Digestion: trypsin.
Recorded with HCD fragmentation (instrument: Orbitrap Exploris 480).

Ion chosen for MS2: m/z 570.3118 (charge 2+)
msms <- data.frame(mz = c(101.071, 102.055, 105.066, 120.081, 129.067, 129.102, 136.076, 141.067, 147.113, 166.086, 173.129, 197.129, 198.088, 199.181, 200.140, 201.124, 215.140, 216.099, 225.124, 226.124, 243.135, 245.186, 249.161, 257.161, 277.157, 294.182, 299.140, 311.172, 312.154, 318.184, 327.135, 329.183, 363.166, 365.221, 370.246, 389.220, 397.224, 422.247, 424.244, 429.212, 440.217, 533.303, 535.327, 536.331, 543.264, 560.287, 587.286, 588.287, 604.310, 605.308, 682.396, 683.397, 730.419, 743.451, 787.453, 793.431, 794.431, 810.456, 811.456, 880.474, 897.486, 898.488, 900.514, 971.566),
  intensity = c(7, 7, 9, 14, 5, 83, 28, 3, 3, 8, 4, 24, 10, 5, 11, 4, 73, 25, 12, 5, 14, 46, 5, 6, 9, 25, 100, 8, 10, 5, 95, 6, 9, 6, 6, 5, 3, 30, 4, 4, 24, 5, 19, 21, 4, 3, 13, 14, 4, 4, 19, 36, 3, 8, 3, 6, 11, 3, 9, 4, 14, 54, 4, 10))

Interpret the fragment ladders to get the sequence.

The precursor at m/z 570.3118 with charge 2+ has a neutral mass of 1138.609 Da.

In the y series, reading runs from the C-terminus and begins at water plus a proton (19.018):
y1 166.086: +147.068 = F
y2 294.182: +128.096 = K
y3 365.221: +71.039 = A
y4 422.247: +57.026 = G
y5 535.327: +113.080 = L/I
y6 682.396: +147.069 = F
y7 810.456: +128.060 = Q
y8 897.486: +87.030 = S
From: last y ion; to: whole peptide (MH+); difference: 242.13 = a mass that would fit E + L/I, or K + N

That gives <242.13>SQFLGAKF; these steps do not settle the rest. Leu and Ile weigh the same, so both are written L.

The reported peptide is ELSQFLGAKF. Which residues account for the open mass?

EL weighs 242.127, for the gap of 242.13.
The whole peptide comes to 1138.602 Da, against 1138.609 measured.

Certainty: firm
Peak assignments: imm. Q 101.071, a1 102.055, imm. F 120.081, y1 166.086, a2 215.140, b2-H2O 225.124, b2 243.135, int(GAK) 257.161, y2-NH3 277.157, y2 294.182, int(LSQ-H2O) 311.172, b3-H2O 312.154, int(FLG) 318.184, int(LSQ) 329.183, int(SQF) 363.166, y3 365.221, int(LGAK) 370.246, int(QFL) 389.220, y4 422.247, b4-H2O 440.217, y5 535.327, b5-H2O 587.286, y6 682.396, y7-NH3 793.431, y7 810.456, y8 897.486